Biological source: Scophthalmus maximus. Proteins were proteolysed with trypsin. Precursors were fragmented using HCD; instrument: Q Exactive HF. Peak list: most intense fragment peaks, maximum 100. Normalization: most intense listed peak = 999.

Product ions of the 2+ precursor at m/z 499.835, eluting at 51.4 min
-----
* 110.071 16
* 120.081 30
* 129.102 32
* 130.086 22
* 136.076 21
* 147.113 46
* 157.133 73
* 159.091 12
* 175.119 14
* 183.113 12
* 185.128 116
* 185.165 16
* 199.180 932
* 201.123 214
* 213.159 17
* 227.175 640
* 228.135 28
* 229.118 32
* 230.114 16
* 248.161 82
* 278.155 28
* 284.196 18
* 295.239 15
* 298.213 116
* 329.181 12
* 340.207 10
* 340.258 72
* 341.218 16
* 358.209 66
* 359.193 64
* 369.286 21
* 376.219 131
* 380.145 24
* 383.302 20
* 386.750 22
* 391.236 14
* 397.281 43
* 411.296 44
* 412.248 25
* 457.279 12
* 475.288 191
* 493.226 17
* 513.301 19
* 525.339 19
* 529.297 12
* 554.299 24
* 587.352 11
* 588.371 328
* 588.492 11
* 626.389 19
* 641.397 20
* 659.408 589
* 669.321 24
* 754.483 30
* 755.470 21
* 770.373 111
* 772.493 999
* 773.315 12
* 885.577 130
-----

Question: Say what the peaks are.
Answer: y1 +K = 147.113, y2 +T = 248.161, y3 +Q = 376.219, y4 +V = 475.288, y5 +L = 588.371, y6 +A = 659.408, y7 +L = 772.493, y7++ = 386.750, y8 +L = 885.577, b2 +LL = 227.175, b3 +L = 340.258, b4 +A = 411.296, y1-H2O = 129.102, y1-NH3 = 130.086, y3-H2O = 358.209, y3-NH3 = 359.193, y4-H2O = 457.279, y6-H2O = 641.397, y7-H2O = 754.483, y7-NH3 = 755.470, a2 = 199.180, a4 = 383.302, internal LA-CO = 157.133, internal LA = 185.128, internal LV-CO = 185.165, internal LV = 213.159, internal VQ = 228.135, internal QT = 230.114, internal ALV = 284.196, internal LLA = 298.213, internal VQT = 329.181, internal LVQ = 341.218, internal LALV = 397.281

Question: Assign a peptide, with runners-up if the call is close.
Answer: LLLALVQTK
Match confidence: 99%

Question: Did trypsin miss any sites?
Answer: No site was missed.

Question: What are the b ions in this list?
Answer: b2, b3 and b4.